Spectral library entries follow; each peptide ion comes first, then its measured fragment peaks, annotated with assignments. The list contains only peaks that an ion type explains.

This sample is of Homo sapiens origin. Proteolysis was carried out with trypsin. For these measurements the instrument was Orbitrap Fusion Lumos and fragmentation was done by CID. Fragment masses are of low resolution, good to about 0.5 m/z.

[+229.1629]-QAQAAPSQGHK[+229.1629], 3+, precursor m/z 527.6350
257.20 102 y2++
314.67 122 b4++
349.87 83 y4++
376.30 271 y1
441.82 713 y6++
477.26 73 y7++
506.37 999 b8++
513.25 302 y2
521.76 683 p-H2O+++
552.27 78 y3-H2O
557.32 82 b3
570.35 266 y3
603.36 127 b10++ or y10-H2O++
628.36 221 b4
699.45 788 b5
700.38 154 b5 M+1
882.52 153 y6
1068.50 75 b9
Reliability: confident, 99%

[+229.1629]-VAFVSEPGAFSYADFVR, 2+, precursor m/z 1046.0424
329.29 68 b1
400.34 126 b2
421.27 109 y3
519.41 81 a3
547.32 190 b3
618.40 31 a4
646.42 219 b4
715.50 32 b5-H2O
733.45 159 b5
834.51 72 a6
844.49 219 b6-H2O
857.41 54 y7
862.45 516 b6
863.56 52 b6 M+1
1016.51 69 b8
1036.91 60 p-H2O++
1087.56 50 b9
1132.55 35 y10
1229.57 999 y11
1230.69 134 y11 M+1
1234.55 48 b10
1340.56 30 y12-H2O
1358.57 116 y12
1445.63 384 y13
1446.81 56 y13 M+1
1544.72 192 y14
1670.80 154 b14
1691.72 146 y15
1762.74 220 y16
1916.88 47 b16
Reliability: confident, 99%